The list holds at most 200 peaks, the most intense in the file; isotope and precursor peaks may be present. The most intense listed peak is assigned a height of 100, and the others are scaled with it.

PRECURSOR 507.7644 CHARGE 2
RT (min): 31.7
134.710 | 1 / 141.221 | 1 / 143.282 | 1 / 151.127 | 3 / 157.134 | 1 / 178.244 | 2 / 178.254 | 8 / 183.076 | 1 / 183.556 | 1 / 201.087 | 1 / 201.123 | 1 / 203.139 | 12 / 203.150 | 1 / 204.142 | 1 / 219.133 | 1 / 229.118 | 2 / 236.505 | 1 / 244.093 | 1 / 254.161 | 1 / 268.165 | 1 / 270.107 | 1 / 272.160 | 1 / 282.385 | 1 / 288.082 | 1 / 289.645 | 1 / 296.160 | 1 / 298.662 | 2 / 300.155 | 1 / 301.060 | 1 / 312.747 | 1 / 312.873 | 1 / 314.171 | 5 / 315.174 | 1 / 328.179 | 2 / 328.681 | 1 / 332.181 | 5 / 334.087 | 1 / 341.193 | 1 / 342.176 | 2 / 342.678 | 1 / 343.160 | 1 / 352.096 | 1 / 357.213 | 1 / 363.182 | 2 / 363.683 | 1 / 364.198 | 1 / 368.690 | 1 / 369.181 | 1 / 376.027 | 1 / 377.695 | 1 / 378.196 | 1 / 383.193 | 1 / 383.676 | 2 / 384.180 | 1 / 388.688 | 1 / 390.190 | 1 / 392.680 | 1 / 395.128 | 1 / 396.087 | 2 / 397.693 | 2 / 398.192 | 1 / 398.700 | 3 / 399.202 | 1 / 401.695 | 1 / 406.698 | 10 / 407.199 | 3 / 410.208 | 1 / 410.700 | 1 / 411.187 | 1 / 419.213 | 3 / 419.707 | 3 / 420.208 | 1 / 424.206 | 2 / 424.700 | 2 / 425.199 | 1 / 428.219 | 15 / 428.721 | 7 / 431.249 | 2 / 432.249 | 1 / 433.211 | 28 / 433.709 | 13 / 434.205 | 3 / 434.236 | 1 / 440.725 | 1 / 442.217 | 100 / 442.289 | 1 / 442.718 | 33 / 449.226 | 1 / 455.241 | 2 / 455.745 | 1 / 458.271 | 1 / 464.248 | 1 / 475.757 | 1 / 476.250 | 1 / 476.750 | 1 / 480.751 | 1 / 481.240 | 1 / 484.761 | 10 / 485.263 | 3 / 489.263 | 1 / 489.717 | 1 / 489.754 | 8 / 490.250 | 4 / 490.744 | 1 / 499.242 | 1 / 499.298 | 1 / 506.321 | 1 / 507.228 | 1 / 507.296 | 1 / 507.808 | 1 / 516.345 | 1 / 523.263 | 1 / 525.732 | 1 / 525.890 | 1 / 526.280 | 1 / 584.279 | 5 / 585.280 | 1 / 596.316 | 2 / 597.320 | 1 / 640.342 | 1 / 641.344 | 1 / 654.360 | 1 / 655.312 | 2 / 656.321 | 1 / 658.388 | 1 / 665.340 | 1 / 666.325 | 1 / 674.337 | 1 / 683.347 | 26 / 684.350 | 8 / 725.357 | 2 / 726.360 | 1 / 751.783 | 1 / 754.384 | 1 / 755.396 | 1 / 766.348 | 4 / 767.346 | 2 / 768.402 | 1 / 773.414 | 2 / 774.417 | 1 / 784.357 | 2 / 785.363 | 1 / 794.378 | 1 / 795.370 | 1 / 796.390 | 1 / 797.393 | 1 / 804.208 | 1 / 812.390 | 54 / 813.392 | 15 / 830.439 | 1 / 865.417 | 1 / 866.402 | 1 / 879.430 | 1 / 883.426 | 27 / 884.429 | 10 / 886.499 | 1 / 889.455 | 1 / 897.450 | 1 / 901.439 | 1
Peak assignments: b8²⁺ 442.217, b7 812.390, b8²⁺ 13C 442.718, b8-H2O²⁺ 433.211, b8 883.426, b6 683.347, b7 13C 813.392, b8-H2O²⁺ 13C 433.709, y2 203.139, b7²⁺ 406.698, b8 13C 884.429, b6 13C 684.350, b5 584.279, y3 332.181, y3-H2O 314.171, b7²⁺ 13C 407.199, b7-H2O²⁺ 397.693, PRNEVE internal 725.357, PRNEV internal 596.316, EV internal 229.118, b4 455.241, b6²⁺ 342.176, y4 431.249, EA internal 201.087, b3 341.193, b7-H2O²⁺ 13C 398.192, b5 13C 585.280, y3-H2O 13C 315.174, b8-NH3 866.402, b7-H2O 794.378, VEA internal 300.155, PR internal 254.161, b8-H2O 865.417, y8²⁺ 464.248, EV-CO internal 201.123, y2 13C 204.142, y6 674.337, NEV internal 343.160, b6²⁺ 13C 342.678, b7-NH3 795.370, PRNEVE internal 13C 726.360, PRNEV internal 13C 597.320, y7 830.439, y4 13C 432.249, b6-NH3 666.325, EA-H2O internal 183.076, b6-H2O 665.340, NE internal 244.093
Assignment: SPRNEVEAL
Assignment confidence: confident
Alternative assignments: none in contention
Elemental formula: C42H71N13O16
Precursor error: +0.1 ppm
Backbone bonds with an ion: 8 of 8
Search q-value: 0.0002

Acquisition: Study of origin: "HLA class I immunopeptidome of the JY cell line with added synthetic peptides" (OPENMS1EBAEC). The origin of the sample is Homo sapiens. Conditions of this sample: strain: JY cell line. The samples were not digested with a protease. Fragmented by CID.